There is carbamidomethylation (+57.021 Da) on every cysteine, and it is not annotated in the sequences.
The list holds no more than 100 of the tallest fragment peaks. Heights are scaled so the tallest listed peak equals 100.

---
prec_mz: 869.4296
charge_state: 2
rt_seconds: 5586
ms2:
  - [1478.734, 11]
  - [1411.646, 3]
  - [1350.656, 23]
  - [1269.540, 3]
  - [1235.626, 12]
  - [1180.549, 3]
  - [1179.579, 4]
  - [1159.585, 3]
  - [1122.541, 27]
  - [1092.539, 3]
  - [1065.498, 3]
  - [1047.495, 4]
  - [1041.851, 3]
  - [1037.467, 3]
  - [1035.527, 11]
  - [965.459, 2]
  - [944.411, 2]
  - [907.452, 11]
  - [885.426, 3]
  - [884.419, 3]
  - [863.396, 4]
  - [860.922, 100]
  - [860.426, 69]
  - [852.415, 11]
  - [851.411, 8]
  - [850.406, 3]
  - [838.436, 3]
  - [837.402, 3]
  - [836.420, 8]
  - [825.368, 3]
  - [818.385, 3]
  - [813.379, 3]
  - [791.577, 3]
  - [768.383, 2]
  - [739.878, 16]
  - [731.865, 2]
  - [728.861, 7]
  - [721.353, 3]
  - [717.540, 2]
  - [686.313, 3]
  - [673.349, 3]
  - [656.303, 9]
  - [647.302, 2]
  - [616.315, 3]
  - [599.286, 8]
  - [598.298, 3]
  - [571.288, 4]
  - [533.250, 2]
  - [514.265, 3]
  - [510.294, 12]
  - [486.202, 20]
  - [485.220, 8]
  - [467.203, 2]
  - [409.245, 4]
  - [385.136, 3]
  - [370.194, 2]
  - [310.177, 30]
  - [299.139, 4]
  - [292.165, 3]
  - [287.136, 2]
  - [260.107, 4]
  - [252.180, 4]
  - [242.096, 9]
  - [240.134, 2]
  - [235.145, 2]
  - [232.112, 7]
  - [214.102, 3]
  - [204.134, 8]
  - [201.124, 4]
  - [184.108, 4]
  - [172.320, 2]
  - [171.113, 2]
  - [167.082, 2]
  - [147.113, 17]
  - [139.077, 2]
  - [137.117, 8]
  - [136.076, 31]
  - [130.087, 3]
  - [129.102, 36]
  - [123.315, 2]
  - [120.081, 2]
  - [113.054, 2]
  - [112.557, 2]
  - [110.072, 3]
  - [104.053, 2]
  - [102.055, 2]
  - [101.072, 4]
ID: QMKDISQAYYTVYK
Posterior probability: 99%
Modifications: none | Calculated mass: 1736.8444 Da | Precursor error: +0.2 ppm | Intensity explained: 78% | Bond coverage: 12 of 13 | Protein match: Annexin A3 (ANXA3, P12429) | Location: 124-137 | Protein's organism: Homo sapiens | Precursor neutral mass: 1736.845 Da
Annotated peaks: 101.07 -> a1, 104.05 -> immonium M, 129.10 -> y1-H2O, 130.09 -> y1-NH3, 136.08 -> immonium Y, 147.11 -> y1, 201.12 -> int IS, 232.11 -> a2, 242.10 -> b2-H2O, 260.11 -> b2, 287.14 -> int SQA, 292.17 -> y2-H2O, 310.18 -> y2, 370.19 -> b3-H2O, 409.25 -> y3, 485.22 -> b4-H2O, 486.20 -> b4-NH3, 510.29 -> y4, 533.25 -> b9 2+, 598.30 -> b5-H2O, 599.29 -> b5-NH3, 616.32 -> b5, 656.30 -> b11-H2O 2+, 673.35 -> y5, 686.31 -> b6-NH3, 739.88 -> y12 2+, 813.38 -> b7-H2O, 836.42 -> y6, 860.43 -> prec-H2O 2+, 860.92 -> prec-NH3 2+, 884.42 -> b8-H2O, 885.43 -> b8-NH3, 907.45 -> y7, 1035.53 -> y8, 1047.50 -> b9-H2O, 1065.50 -> b9, 1122.54 -> y9, 1235.63 -> y10, 1350.66 -> y11, 1411.65 -> b12-NH3, 1478.73 -> y12

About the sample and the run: The sample was sourced from Homo sapiens. Recorded for this sample: material: FFPE prostate tissue; extract: whole cell protein extract; method: super-SILAC spike-in, SAX fractionation, Q Exactive. Cleavage enzyme: trypsin. Fragmented by HCD.